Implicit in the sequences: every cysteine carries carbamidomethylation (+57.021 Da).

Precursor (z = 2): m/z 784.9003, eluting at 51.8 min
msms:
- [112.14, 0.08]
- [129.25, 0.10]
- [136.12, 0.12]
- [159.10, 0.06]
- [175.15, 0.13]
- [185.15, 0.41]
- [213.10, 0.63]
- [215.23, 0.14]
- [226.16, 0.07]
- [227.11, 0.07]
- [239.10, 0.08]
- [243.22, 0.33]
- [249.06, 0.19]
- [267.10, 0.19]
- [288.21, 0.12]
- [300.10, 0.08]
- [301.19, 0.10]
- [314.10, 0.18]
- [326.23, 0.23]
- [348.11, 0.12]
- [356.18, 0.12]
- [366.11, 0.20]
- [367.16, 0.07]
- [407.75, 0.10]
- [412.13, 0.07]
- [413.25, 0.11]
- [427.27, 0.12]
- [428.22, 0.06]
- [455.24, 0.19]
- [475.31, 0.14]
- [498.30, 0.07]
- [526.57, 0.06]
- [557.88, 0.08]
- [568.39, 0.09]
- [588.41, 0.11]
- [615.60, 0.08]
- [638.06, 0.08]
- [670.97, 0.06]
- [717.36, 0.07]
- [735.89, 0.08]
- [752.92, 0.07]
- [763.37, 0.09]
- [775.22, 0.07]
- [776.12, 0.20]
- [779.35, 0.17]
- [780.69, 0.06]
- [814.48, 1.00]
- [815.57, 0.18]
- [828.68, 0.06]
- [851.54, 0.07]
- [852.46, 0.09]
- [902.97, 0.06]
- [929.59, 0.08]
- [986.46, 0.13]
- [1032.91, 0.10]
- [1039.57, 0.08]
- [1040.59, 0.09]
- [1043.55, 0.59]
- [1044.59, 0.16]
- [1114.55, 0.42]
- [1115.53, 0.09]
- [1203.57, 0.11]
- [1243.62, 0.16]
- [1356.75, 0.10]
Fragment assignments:
y1 +R: 175.15
y4 +AND: 475.31
y5 +L: 588.41
y6 +E: 717.36
y7 +P: 814.48
y7^2: 407.75
y8 +D: 929.59
y9 +G: 986.46
y10 +G: 1043.55
y11 +A: 1114.55
y11^2: 557.88
y12 +E: 1243.62
y13 +L: 1356.75
b2 +VI: 213.10
b3 +L: 326.23
b4 +E: 455.24
b9: 852.46
a2: 185.15
a4: 427.27
a5: 498.30
precursor-H2O^2: 776.12
y7 13C: 815.57
y10 13C: 1044.59
y11 13C: 1115.53
Call: VILEAGGDPELANDR [high, 99%]
Modified residues: none
Molecular formula: C66H109N19O25
Monoisotopic mass: 1567.7842 Da
Error: +1.2 ppm
Share of listed intensity explained: 57%
Observed mass: 1567.786 Da

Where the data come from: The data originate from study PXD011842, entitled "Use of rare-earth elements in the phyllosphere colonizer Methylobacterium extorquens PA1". The sample was sourced from Methylorubrum extorquens PA1. The sample: strain: PA1; material: bacterial cells. The proteins had been digested by trypsin. How were the spectra acquired? On Orbitrap Fusion, using HCD. Low-resolution MS/MS; allow 0.5 m/z on fragment masses.